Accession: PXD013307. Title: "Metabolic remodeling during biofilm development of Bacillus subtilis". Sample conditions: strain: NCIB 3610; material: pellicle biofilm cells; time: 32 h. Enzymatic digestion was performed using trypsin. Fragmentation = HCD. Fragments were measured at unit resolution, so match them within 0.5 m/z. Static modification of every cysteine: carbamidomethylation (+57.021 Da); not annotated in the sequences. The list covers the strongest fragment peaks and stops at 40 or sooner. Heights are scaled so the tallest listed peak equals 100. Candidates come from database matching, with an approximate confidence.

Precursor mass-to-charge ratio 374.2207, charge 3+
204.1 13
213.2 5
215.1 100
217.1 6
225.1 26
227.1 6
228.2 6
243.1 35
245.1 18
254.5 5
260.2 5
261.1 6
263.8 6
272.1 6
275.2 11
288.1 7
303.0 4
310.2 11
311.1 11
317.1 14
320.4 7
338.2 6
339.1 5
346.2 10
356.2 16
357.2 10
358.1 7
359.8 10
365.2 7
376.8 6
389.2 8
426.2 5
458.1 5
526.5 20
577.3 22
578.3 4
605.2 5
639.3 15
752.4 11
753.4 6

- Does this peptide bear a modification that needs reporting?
  The answer is no.

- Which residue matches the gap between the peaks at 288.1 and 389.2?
  Spacing 101.1 -> threonine (T), residue mass 101.0.

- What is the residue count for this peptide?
  It has 10 residues.

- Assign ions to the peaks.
  288.1  y2 +LR
389.2  y3 +T
639.3  y5 +IH
752.4  y6 +I
376.8  y6²⁺
426.2  y7²⁺ +V
317.1  y8³⁺ +P
577.3  b6-H2O
578.3  b6-H2O M+1
753.4  y6 M+1

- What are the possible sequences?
  GDPVIIHTLR (confidence 0.99)

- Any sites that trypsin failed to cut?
  Missed sites: 0.

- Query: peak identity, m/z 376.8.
  m/z 376.8 is identified as y6²⁺, representing the last 6 residues (IIHTLR), charge 2+.